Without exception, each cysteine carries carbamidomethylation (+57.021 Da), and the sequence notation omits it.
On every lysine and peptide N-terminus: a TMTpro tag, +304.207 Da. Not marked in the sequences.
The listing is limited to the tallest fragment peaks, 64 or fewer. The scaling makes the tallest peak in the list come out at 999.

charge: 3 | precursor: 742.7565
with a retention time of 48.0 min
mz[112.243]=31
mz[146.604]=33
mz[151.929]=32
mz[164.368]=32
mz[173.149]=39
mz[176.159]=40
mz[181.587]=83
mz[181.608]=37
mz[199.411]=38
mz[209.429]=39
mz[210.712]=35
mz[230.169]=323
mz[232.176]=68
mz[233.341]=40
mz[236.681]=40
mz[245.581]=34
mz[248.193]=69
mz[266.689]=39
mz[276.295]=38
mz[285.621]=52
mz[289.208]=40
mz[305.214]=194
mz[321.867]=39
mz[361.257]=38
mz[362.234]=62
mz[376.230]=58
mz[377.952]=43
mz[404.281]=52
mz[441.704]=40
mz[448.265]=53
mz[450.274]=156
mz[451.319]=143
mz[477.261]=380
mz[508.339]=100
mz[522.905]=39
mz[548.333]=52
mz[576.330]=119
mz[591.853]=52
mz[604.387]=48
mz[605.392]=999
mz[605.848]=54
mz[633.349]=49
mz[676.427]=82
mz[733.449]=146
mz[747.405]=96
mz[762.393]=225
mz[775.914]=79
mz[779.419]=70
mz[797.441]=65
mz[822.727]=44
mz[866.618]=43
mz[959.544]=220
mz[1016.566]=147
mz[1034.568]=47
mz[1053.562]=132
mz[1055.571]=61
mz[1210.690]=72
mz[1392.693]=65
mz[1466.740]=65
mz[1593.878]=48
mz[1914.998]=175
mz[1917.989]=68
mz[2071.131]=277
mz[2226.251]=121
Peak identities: no ion series assigned
Best match: none found
Observed mass: 2225.248 Da

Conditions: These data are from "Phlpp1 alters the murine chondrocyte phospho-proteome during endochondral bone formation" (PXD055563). Species of origin: Mus musculus. Proteolysis: trypsin. Source instrument: Orbitrap Fusion Lumos.